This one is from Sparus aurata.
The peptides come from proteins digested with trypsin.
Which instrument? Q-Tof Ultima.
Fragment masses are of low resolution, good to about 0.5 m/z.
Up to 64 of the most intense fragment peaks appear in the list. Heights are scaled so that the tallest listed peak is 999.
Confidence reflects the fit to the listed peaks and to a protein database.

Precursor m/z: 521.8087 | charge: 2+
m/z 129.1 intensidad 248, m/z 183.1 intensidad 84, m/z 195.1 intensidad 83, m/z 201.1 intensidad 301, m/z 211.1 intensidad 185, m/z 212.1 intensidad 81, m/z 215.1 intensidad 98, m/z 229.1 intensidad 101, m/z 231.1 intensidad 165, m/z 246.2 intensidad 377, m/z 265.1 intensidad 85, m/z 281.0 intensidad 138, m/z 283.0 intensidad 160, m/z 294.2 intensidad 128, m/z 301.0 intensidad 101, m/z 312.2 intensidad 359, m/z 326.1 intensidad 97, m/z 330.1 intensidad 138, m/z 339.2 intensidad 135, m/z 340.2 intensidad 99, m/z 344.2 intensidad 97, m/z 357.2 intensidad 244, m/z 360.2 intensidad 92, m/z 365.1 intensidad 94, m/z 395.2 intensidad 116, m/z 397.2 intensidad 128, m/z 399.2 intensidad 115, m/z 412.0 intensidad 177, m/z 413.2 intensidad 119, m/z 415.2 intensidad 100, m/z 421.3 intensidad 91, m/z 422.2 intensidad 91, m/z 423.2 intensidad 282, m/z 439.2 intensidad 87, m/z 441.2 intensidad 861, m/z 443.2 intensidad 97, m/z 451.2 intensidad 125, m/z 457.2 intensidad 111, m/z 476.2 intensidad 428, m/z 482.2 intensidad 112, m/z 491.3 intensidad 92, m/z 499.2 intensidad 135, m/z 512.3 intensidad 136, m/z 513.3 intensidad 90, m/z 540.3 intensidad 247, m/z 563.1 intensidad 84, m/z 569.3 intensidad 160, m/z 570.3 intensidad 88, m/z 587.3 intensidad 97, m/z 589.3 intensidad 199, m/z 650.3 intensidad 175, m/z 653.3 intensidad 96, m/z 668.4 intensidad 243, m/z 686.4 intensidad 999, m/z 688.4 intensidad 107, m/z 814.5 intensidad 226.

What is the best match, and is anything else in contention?
DIKPITEVK
Confidence: confident, 99%

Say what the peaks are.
[(129.1, "y1-H2O"), (201.1, "a2"), (211.1, "b2-H2O"), (229.1, "b2"), (246.2, "y2"), (339.2, "b3-H2O"), (357.2, "b3"), (476.2, "y4"), (589.3, "y5"), (650.3, "b6-H2O"), (668.4, "b6"), (686.4, "y6"), (814.5, "y7")]